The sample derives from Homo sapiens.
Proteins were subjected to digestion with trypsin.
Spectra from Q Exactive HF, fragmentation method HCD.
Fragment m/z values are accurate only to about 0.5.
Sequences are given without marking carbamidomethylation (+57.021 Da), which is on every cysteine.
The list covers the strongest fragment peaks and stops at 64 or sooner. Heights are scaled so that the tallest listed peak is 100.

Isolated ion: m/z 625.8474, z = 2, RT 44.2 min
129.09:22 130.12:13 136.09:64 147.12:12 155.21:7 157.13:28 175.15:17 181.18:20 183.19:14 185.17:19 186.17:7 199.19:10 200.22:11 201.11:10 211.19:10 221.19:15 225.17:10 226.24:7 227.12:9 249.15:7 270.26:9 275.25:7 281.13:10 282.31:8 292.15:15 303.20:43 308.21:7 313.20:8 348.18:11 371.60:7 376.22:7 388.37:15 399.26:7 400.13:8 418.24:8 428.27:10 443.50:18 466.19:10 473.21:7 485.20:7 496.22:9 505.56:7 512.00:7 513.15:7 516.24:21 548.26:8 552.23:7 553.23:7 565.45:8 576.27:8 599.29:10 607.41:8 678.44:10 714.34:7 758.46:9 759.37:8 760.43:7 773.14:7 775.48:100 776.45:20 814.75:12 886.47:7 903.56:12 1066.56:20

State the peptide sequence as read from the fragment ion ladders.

Precursor record: m/z 625.8474 | charge 2+ | neutral mass 1249.680 Da.

y series, read from the C-terminus, starting from water plus a proton (19.018):
y1 175.15: +156.13 = R
y2 303.20: +128.05 = K/Q
y3 418.24: +115.04 = D
y4 565.45: +147.21 = F
y5 678.44: +112.99 = L/I
y6 775.48: +97.04 = P
y7 903.56: +128.08 = K/Q
y8 1066.56: +163.00 = Y
From: last y ion; to: whole peptide (MH+); difference: 184.13 = a gap that could be A + L/I, or P + S

b ladder, read from the N-terminal end, beginning with a proton (1.007):
b2 185.17: +184.16 = a gap that could be A + L/I, or P + S
b3 348.18: +163.01 = Y

Result: [gap 184.16]Y(K/Q)PLFD(K/Q)R, incomplete where a mass is shown. I and L are not distinguished.

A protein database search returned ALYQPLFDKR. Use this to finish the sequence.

184.16: AL, 184.121 by calculation
Total: 1249.682 Da calculated, 1249.680 Da from the precursor.

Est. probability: 99%
Assigned peaks: 136.09 is Imm-Y, 157.13 is a2 or y1-H2O, 175.15 is y1, 185.17 is b2, 303.20 is y2, 348.18 is b3, 388.37 is y6++, 418.24 is y3, 548.26 is y4-NH3, 565.45 is y4, 678.44 is y5, 758.46 is y6-NH3, 775.48 is y6, 776.45 is y6 iso1, 886.47 is y7-NH3, 903.56 is y7, 1066.56 is y8